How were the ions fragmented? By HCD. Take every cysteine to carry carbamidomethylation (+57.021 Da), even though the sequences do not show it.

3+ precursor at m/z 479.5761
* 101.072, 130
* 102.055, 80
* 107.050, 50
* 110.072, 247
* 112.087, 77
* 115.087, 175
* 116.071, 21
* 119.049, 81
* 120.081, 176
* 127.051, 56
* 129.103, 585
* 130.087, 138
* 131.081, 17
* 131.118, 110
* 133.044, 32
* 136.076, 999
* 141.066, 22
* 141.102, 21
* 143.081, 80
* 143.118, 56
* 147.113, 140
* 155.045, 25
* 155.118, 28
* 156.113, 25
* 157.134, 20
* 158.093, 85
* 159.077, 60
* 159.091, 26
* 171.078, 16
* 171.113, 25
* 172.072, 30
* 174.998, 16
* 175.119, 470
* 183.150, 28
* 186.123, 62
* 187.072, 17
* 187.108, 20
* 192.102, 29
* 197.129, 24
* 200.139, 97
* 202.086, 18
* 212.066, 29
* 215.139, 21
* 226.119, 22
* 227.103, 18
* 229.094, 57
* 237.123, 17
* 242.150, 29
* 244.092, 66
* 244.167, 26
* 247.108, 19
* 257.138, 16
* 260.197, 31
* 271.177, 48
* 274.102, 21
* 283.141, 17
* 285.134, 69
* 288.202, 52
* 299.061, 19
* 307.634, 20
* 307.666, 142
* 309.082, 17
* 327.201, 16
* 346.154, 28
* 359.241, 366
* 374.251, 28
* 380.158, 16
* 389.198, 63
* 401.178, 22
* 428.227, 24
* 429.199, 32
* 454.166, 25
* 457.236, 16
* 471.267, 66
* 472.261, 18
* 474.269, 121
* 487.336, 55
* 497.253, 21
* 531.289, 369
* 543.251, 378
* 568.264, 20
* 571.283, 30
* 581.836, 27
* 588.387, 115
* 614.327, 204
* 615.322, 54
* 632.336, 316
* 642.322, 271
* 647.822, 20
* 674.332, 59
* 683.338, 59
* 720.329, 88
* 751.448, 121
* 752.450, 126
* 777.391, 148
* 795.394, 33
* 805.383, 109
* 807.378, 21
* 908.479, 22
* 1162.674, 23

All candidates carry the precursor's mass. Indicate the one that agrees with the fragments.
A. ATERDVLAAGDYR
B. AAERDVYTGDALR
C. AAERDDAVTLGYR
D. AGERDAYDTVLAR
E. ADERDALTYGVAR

Option B. How many b and y ions match? 2 for A, 14 for B, 6 for C, 4 for D and 3 for E.

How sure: 0.99
Labelled peaks:
102.055	Imm-E
112.087	Imm-R-NH3
115.087	a2+
131.081	TG-CO internal
136.076	Imm-Y
141.066	TG-H2O internal
143.081	b2+
158.093	y1-NH3+
159.077	TG internal
175.119	y1+
187.072	DA internal
244.092	GDA internal
271.177	y2-NH3+
274.102	TGD internal
288.202	y2+
307.666	y6-H2O++
359.241	y3+
389.198	y7-H2O++
401.178	ERD internal
428.227	b4+
457.236	y4-NH3+
474.269	y4+
531.289	y5+
543.251	b5+
614.327	y6-H2O+
632.336	y6+
642.322	b6+
647.822	y11++
674.332	y12-H2O++
683.338	y12++
777.391	y7-H2O+
795.394	y7+
805.383	b7+